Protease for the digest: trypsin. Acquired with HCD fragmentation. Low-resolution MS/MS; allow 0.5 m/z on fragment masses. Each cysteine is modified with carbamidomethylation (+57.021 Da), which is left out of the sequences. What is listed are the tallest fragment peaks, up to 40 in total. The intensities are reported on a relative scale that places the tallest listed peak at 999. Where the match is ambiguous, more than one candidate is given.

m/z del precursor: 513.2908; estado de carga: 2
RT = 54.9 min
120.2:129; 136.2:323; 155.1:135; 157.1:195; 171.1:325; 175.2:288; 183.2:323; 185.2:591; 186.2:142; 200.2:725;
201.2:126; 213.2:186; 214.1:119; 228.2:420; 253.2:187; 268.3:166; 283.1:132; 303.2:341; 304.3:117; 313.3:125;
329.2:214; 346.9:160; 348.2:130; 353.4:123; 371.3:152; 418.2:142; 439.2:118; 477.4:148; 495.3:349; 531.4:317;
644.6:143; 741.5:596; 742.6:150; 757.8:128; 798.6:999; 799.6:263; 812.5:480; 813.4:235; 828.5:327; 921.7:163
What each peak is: {"y1 +R": 175.2, "y2 +Q": 303.2, "y3 +D": 418.2, "y4 +L": 531.4, "y6 +PI": 741.5, "y6++": 371.3, "y7 +G": 798.6, "b2 +NL": 228.2, "b5 +GPI": 495.3, "y1-H2O": 157.1, "b3-NH3": 268.3, "b5-H2O": 477.4, "a2": 200.2, "y6 iso1": 742.6, "y7 iso1": 799.6}
Proposed peptide: NLGPILDQR, secure, 99%
PTMs: none | Chemical formula: C44H76N14O14 | Precursor error: +0.5 ppm | Backbone bonds with an ion: 6 of 8 | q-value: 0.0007 | Protein: Yellow-related protein (DR_1790, Q9RTH4) | Protein positions: 126-134 | Taxon: Deinococcus radiodurans | Observed mass: 1024.567 Da | Residues the ladder does not order: N1-L2, P4-I5